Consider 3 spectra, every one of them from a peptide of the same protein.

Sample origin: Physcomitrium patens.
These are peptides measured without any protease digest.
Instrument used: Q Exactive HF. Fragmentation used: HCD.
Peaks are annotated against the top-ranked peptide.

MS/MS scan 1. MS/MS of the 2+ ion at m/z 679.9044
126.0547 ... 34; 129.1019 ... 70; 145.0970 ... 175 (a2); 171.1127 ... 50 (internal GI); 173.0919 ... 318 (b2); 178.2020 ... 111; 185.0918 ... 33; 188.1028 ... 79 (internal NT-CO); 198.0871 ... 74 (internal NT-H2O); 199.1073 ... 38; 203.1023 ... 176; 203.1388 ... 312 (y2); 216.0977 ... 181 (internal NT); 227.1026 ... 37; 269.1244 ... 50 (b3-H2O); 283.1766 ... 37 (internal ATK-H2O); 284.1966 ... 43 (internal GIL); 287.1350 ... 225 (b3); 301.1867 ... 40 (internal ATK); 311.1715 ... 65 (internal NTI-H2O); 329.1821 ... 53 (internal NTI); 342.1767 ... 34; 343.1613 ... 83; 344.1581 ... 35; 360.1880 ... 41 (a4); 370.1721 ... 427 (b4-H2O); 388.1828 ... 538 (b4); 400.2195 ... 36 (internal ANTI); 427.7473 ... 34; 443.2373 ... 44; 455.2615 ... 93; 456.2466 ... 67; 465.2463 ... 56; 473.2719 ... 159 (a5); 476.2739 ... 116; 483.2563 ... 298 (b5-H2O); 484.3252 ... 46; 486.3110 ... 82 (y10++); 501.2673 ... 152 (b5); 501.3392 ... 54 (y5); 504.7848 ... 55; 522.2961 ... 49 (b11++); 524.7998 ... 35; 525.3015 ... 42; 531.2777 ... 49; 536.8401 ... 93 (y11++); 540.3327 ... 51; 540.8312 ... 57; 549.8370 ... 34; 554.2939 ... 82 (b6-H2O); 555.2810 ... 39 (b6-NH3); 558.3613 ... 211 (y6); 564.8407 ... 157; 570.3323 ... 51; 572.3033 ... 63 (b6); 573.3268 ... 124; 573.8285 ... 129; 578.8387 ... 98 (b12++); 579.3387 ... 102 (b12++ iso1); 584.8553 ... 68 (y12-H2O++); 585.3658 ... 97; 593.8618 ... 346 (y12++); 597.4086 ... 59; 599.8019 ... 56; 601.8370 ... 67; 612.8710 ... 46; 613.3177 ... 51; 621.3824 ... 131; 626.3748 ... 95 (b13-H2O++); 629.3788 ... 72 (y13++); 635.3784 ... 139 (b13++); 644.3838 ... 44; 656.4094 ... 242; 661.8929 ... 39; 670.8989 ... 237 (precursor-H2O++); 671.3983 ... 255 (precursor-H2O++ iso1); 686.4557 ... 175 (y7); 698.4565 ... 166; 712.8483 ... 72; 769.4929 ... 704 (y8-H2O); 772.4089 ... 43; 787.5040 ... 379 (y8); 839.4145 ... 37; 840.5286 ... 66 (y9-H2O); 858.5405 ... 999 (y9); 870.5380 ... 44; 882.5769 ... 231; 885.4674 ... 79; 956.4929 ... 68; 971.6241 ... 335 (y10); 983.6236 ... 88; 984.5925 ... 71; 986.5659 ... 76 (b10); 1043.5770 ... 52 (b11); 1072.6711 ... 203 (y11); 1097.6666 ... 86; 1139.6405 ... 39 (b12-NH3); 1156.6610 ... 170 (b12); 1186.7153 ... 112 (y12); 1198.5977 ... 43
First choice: TANTIATKGKGILA
Reliability: secure, 99%
Another precursor seems to contribute: TPAETLPEPSEPEKPKASE (3+), giving b2 199.1073, y5 531.2777, b6 613.3177, b8 839.4145, y8 885.4674, y11 1198.5977

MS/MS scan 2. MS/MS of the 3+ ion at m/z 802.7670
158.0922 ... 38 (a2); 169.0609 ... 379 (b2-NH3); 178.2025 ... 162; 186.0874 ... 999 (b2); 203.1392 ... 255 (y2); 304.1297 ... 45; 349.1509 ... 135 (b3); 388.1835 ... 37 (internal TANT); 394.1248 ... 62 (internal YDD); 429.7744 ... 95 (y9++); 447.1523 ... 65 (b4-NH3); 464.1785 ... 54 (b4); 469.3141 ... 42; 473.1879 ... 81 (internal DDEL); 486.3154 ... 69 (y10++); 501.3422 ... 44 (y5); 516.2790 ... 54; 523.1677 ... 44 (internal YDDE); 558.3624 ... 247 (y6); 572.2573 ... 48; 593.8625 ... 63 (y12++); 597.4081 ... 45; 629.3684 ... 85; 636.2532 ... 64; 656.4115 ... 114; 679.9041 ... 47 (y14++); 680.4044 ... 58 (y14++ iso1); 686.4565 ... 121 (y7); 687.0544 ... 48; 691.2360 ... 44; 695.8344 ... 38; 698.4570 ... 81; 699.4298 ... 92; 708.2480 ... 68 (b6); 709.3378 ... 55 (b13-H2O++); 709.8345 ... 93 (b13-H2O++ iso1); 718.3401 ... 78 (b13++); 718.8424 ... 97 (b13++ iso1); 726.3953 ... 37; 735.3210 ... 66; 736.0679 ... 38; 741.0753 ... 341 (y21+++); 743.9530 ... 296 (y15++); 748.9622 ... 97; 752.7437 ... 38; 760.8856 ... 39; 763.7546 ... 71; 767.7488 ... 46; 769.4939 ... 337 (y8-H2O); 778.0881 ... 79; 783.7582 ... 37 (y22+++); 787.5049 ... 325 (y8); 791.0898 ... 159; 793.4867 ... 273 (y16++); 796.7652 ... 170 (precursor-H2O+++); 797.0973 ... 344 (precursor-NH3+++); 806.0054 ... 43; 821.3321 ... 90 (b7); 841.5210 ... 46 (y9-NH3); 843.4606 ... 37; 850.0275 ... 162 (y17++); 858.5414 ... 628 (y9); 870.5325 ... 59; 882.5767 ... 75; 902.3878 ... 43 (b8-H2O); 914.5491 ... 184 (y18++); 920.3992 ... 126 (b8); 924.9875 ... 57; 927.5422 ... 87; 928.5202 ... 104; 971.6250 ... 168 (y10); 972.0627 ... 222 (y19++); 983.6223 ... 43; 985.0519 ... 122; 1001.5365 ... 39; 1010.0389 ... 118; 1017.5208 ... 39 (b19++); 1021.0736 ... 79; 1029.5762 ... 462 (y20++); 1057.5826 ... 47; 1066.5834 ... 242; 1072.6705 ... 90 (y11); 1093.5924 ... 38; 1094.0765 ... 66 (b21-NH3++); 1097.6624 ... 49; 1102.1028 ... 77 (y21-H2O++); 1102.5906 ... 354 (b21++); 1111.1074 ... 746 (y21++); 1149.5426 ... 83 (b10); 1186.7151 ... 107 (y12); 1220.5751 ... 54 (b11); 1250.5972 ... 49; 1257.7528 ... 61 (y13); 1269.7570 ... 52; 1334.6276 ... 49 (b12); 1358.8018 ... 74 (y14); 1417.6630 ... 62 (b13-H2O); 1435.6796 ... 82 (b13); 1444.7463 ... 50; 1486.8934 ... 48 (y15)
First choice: GQYDDELVKTANTIATKGKGILA
Reliability: secure, 99%

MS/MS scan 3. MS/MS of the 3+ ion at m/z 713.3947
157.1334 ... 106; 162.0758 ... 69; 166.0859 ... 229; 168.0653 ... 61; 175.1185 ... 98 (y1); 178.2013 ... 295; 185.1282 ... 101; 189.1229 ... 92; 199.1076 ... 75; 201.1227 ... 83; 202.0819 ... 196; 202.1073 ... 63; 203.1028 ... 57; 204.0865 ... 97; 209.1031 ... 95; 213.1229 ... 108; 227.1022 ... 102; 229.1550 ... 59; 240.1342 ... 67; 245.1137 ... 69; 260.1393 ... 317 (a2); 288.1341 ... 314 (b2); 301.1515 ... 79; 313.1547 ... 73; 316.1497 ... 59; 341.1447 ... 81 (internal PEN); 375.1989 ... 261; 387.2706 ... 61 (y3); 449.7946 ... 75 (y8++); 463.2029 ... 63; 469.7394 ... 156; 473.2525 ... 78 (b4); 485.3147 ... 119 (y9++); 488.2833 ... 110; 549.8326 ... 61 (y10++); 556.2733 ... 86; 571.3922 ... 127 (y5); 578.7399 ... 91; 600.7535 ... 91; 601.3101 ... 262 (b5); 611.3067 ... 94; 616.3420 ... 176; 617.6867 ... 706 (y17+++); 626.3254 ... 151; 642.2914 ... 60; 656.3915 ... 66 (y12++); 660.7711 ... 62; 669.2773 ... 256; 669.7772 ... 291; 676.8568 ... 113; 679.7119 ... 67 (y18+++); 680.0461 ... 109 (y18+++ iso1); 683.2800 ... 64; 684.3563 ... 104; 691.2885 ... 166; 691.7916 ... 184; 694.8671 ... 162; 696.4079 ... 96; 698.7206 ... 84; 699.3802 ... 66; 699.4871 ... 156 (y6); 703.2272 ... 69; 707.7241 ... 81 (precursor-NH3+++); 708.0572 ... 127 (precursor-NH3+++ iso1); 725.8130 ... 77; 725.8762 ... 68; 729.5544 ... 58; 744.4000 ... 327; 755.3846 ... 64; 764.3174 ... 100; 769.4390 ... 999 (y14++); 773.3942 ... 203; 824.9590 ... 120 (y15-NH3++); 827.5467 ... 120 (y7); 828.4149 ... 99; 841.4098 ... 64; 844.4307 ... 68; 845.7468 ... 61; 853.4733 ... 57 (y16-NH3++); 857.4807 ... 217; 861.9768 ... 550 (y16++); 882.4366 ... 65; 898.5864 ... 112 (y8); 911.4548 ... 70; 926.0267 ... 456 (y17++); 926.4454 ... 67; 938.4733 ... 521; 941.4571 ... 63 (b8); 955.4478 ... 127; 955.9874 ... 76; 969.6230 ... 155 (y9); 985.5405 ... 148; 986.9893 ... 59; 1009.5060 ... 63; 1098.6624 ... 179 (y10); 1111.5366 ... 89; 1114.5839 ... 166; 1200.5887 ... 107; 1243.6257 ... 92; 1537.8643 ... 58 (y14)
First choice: TWKGQPENVEAAQKALLVR
Reliability: secure, 99%

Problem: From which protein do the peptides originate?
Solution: Fructose-bisphosphate aldolase (PHYPA_023284, A0A2K1J1I1).

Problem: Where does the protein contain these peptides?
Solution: GQYDDELVKTANTIATKGKGILA (44-66), TANTIATKGKGILA (53-66), TWKGQPENVEAAQKALLVR (343-361).

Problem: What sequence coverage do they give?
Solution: 11% of the sequence (42 out of 393 residues).